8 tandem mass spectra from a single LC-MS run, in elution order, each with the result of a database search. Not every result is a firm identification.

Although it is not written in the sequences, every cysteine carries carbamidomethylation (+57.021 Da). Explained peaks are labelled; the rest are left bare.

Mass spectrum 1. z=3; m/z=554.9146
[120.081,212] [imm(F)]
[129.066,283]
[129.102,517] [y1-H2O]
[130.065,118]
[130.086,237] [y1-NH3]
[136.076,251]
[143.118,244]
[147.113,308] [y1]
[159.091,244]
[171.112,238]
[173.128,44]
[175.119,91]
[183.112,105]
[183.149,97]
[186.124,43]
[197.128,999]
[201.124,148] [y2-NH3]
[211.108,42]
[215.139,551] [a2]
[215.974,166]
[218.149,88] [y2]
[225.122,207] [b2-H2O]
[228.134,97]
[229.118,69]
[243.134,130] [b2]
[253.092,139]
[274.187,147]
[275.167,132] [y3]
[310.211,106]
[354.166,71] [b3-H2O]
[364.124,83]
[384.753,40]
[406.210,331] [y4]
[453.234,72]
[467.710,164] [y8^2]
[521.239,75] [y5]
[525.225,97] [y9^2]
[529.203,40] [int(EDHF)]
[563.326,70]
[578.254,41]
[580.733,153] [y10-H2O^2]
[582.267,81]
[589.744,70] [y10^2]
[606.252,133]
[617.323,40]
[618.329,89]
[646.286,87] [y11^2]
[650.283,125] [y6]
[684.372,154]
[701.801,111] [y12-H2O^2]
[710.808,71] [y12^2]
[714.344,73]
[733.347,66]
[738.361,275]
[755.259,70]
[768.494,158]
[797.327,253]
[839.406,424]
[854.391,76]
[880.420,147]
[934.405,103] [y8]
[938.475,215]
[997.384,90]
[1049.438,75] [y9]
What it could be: {"EIELEDHFEN[Deamidated]MGAK": 0.99}

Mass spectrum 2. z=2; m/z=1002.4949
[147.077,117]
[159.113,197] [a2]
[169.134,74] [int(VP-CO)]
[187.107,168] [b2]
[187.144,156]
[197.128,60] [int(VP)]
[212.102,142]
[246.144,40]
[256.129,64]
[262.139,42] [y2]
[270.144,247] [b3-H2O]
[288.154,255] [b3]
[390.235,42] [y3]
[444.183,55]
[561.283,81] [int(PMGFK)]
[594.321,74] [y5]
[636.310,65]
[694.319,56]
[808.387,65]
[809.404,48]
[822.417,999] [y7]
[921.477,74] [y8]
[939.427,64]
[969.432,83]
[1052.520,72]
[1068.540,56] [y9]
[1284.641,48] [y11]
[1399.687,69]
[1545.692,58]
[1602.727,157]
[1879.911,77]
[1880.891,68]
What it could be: {"SVTIGFDN[Deamidated]TFVPMGFKDK": 0.80, "SVTIGFDNTFVPMGFKDK with an M+1 precursor": 0.10}
The extra dalton could be deamidation or an isotope peak.

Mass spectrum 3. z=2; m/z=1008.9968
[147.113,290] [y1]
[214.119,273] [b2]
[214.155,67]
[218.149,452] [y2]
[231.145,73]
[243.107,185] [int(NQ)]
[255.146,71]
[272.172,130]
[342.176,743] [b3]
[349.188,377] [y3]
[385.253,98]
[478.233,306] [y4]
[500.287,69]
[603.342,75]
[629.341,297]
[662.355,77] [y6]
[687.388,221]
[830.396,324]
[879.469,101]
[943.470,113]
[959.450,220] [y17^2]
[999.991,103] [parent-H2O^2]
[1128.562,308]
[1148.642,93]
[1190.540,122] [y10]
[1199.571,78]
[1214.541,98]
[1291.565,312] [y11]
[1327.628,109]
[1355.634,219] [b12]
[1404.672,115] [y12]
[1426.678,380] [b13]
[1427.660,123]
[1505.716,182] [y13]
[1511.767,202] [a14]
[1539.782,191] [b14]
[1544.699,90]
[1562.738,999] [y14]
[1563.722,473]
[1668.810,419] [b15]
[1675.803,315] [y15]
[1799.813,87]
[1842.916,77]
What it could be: {"VNQIGTLTETFEAIEMAK and a sodium ion in place of a proton (+21.982 Da), position not fixed by the fragments": 0.90}

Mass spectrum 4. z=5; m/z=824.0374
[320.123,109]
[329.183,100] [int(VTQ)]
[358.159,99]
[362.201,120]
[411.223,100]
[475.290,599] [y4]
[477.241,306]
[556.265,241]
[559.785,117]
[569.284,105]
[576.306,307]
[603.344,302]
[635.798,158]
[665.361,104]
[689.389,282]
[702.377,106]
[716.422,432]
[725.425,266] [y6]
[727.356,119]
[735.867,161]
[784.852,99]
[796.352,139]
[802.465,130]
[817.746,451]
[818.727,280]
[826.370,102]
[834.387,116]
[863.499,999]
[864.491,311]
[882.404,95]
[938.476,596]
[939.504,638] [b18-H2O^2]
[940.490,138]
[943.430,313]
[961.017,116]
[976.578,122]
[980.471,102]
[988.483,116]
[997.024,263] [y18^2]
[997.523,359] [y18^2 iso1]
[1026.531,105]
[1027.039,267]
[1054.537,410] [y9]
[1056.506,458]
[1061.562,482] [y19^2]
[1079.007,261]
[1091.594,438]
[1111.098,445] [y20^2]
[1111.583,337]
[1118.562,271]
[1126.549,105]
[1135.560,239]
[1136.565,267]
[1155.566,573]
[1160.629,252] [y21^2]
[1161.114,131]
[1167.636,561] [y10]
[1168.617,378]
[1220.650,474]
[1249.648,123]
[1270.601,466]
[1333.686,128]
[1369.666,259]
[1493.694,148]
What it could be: {"VVSGASENHLFLVDVTQVVEN[Deamidated]GKVAQNILDDVHITLNK": 0.45, "VVSGASENHLFLVDVTQVVENGKVAQN[Deamidated]ILDDVHITLNK": 0.05}
These differ only in where the modification sits.

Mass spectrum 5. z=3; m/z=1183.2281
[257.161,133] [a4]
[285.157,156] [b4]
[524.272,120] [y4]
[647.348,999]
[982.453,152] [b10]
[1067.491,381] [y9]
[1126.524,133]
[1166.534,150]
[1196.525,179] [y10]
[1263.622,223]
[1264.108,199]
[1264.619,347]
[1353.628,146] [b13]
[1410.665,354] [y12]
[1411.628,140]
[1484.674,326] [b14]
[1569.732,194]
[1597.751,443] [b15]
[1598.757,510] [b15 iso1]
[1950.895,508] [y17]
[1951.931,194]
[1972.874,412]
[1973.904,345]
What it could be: {"AGGVAEFQVTELEMIPQSEVTLEGEDLETFEK + a sodium ion in place of a proton (+21.982 Da) (site open)": 0.40}

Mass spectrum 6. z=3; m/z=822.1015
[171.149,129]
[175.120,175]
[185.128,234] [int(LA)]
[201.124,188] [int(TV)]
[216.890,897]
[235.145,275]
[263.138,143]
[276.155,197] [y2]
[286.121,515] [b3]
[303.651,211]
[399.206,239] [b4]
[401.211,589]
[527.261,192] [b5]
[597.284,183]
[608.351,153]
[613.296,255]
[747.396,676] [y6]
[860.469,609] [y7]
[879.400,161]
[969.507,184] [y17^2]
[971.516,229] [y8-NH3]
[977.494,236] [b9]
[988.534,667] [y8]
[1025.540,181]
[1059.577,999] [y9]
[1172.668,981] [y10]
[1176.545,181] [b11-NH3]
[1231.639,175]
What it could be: {"PGMLQFGFVDTVLAQLSLRDEK": 0.90}

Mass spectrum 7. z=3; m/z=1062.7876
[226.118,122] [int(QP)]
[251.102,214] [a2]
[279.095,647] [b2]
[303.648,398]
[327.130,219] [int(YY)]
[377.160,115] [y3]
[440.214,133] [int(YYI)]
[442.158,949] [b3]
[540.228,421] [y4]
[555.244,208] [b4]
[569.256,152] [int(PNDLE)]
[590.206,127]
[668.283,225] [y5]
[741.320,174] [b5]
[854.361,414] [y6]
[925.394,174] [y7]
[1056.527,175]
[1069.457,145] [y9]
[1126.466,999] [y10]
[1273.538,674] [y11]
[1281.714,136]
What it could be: {"DYYIWCDQPNDLESIFGGSAWQYDDK with an M+1 precursor": 0.85}

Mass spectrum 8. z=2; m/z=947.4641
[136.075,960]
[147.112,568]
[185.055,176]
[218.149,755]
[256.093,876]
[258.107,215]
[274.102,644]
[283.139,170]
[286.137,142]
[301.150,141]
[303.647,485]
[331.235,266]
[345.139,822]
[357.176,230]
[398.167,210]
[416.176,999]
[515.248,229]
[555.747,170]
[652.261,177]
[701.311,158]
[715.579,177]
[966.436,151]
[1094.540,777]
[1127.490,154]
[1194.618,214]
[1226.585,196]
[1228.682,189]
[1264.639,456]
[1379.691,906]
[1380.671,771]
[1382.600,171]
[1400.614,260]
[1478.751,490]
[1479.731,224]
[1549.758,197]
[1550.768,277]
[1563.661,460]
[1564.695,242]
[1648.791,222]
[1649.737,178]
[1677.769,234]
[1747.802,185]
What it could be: no reliable match

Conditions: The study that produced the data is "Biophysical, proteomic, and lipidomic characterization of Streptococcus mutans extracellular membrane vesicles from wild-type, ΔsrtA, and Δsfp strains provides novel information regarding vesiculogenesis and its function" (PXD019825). Sample from Streptococcus mutans serotype C. Bligh and Dyer protein extraction, trypsin/Lys-C digestion, nanoLC on C18 with a 260 min gradient, Q Exactive HF Orbitrap, label-free, data-dependent acquisition. Conditions of this sample: material: cytoplasmic membrane; medium: Terleckyj defined medium; genotype: srtA deletion. Enzymatic digestion was performed using trypsin. Tandem mass spectra were obtained on Q Exactive HF.